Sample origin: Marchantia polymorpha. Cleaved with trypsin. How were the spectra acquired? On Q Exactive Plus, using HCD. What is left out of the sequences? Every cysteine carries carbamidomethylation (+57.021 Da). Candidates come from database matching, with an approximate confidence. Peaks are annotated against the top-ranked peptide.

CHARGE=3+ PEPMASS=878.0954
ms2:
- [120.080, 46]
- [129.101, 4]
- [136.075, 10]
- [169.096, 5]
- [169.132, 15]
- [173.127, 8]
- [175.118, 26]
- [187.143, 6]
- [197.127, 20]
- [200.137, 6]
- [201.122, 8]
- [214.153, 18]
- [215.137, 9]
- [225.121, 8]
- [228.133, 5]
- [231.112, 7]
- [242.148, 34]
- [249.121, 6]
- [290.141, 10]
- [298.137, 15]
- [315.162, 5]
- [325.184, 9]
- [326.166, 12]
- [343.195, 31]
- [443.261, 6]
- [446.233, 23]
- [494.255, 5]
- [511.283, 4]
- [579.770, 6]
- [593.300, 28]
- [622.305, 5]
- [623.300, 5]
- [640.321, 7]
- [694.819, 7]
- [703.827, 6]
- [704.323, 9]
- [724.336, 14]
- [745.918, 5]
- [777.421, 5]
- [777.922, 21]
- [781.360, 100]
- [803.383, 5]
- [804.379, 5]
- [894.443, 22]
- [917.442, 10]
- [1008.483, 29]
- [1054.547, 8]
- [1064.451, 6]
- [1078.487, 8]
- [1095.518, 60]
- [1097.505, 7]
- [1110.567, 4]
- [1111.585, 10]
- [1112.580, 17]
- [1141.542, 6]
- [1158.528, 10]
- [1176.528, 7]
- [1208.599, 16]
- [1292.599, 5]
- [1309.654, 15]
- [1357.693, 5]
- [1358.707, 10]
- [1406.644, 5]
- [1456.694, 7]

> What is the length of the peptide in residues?
It has 24 residues.

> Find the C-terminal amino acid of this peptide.
Arginine, written R.

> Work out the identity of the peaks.
y1 +R	175.118
y2 +D	290.141
y4 +GV	446.233
y5 +F	593.300
y6 +M	724.336
y7 +G	781.360
y8 +L	894.443
y9 +N	1008.483
y10 +S	1095.518
y11 +L	1208.599
y12 +T	1309.654
b2 +QL	242.148
b3 +T	343.195
b5 +PA	511.283
b6 +E	640.321
b7 +Y	803.383
y10-NH3	1078.487
b2-NH3	225.121
b3-H2O	325.184
b3-NH3	326.166
b5-NH3	494.255
b6-NH3	623.300
b11-H2O	1158.528
b13-H2O	1406.644
a2	214.153
int. PA	169.096
int. LS-CO	173.127
int. LT-CO	187.143
int. LT-H2O	197.127
int. NL-CO	200.137
int. LS	201.122
int. LT	215.137
int. NL	228.133
int. TF-H2O	231.112
int. TF	249.121
int. PAE	298.137
int. LSN	315.162
imm. F	120.080
imm. Y	136.075

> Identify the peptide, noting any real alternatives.
QLTPAEYNTGTFTLSNLGMFGVDR, 0.99

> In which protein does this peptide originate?
Dihydrolipoamide acetyltransferase component of pyruvate dehydrogenase complex (AXG93_2190s1000, A0A176WGC8), residues 420 to 443; it is shared, with other genes numbering 1.

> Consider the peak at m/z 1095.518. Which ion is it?
You are looking at y10 at m/z 1095.518, which corresponds to the last 10 residues (SNLGMFGVDR), charge 1+.

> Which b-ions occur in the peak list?
b2, b3, b5, b6 and b7.